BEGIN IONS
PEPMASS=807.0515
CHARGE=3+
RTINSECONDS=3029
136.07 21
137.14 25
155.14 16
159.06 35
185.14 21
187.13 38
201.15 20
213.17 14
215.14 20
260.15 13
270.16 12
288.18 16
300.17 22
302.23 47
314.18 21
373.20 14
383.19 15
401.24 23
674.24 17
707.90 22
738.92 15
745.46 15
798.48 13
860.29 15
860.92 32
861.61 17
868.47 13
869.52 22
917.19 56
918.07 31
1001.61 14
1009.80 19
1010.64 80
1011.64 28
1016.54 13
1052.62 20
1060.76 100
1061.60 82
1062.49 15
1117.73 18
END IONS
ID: DAITWLNEHDIK(+8.01)NEEGEDFK(+8.01), 0.99
Error: +0.7 ppm; Explained intensity: 39%; Bonds covered: 8 of 19; Species: Saccharomyces cerevisiae; Measured neutral mass: 2418.133 Da
Identified fragments: y1 +K(+8.01) = 155.14, y2 +F = 302.23, y12++ = 738.92, y14++ +NE = 860.29, y15++ +L = 917.19, y17++ +TW = 1060.76, b2 +DA = 187.13, b3 +I = 300.17, b4 +T = 401.24, b4++ = 201.15, y1-H2O = 137.14, b4-H2O = 383.19, a4 = 373.20

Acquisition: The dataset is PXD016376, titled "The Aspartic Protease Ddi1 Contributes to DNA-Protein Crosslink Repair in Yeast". Source species: Saccharomyces cerevisiae. Conditions of this sample: material: chromatin fraction. Cleavage enzyme: trypsin. Acquired on Orbitrap Fusion with HCD. Fragments were measured at unit resolution, so match them within 0.5 m/z.